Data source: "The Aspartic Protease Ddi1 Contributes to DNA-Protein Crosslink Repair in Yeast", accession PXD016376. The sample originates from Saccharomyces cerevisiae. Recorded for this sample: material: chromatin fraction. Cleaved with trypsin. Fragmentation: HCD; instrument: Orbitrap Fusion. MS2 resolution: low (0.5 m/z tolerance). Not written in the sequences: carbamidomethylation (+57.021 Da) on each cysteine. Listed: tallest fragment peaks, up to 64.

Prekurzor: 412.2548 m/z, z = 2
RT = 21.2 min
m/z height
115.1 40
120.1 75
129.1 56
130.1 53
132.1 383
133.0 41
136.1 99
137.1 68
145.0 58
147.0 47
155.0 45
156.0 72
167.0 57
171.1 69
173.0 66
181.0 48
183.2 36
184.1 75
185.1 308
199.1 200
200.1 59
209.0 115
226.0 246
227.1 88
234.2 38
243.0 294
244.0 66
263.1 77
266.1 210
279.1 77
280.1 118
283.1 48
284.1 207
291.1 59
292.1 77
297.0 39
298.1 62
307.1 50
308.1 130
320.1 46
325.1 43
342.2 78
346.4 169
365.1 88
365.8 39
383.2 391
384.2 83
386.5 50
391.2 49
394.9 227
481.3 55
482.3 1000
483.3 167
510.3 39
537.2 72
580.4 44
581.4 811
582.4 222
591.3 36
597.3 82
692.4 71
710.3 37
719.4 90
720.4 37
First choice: NQVVVVR(+10.01)
Est. probability: 99%
Other possibilities: nothing close
PTMs: a heavy SILAC label on R7
Formula: C29[13C]6H64N8[15N]4O10
Theoretical neutral mass: 822.4951 Da
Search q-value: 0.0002
Source protein: Putative proline--tRNA ligase YHR020W (YHR020W, P38708)
Protein positions: 549-555
Organism: Saccharomyces cerevisiae
Stretches of unproven order: N1-Q2
Peak assignments:
167.0 → y1-H2O+
185.1 → y1+
226.0 → b2-NH3+
243.0 → b2+
266.1 → y2-H2O+
284.1 → y2+
325.1 → b3-NH3+
342.2 → b3+
383.2 → y3+
384.2 → y3+ isotope
482.3 → y4+
483.3 → y4+ isotope
581.4 → y5+
582.4 → y5+ isotope
692.4 → y6-NH3+